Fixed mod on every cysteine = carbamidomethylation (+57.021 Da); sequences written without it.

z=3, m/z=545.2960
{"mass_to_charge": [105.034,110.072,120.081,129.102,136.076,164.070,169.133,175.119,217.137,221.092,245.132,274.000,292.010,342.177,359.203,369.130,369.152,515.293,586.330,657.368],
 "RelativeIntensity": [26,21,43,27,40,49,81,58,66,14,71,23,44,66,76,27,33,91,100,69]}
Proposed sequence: LMIYGATNLAAGVPSR, probability 90%
Modified residues: none | Monoisotopic mass: 1632.8658 Da | Precursor mass error: +0.2 ppm | Share of listed intensity explained: 64% | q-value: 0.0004
Peak labels: 136.076 = imm(Y) | 175.119 = y_1 | 217.137 = a_2 | 221.092 = YG internal | 245.132 = b_2 | 342.177 = y_3-NH3 | 359.203 = y_3 | 515.293 = y_5 | 586.330 = y_6 | 657.368 = y_7

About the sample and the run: Taxon: Rattus norvegicus. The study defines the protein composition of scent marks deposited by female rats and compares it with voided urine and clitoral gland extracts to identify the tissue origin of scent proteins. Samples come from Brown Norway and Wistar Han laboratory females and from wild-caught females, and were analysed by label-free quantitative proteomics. Experimental condition: method: nanoLC-MS/MS, data-dependent acquisition, label-free. Digest: trypsin.